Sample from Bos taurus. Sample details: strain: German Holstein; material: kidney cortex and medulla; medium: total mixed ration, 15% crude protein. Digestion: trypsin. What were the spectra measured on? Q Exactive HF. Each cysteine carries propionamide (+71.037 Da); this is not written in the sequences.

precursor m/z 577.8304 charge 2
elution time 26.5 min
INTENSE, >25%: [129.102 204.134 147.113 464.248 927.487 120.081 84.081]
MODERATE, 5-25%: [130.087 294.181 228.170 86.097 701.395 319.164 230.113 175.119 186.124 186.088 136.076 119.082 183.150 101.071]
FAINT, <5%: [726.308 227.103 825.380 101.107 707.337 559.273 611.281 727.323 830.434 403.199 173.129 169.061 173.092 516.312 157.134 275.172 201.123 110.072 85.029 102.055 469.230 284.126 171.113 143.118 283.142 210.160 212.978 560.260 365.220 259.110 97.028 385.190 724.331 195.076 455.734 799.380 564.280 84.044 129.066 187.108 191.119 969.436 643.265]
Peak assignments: y(1) +K at 147.113; y(2) +G at 204.134; y(3) +A at 275.172; y(6) +GAL at 516.312; y(7)(2+) +A at 294.181; y(8) +N at 701.395; y(9) +E at 830.434; y(10) +P at 927.487; y(10)(2+) at 464.248; b(2) +KV at 228.170; y(1)-H2O at 129.102; y(1)-NH3 at 130.087; y(2)-H2O at 186.124; y(2)-NH3 at 187.108; y(10)-NH3(2+) at 455.734; b(2)-H2O at 210.160; a(1) at 101.107; immonium E-H2O at 84.044; immonium K-NH3 at 84.081; immonium L/I at 86.097; immonium E at 102.055
Top candidate: KVPENAGALAGK
Confidence: 99%
Competing matches: -
PTMs: none
Error: +0.6 ppm
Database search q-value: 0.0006
Source protein: Protein FAM234A (FAM234A, Q2HJE5)
Position in protein: 20-31
Precursor neutral mass: 1153.646 Da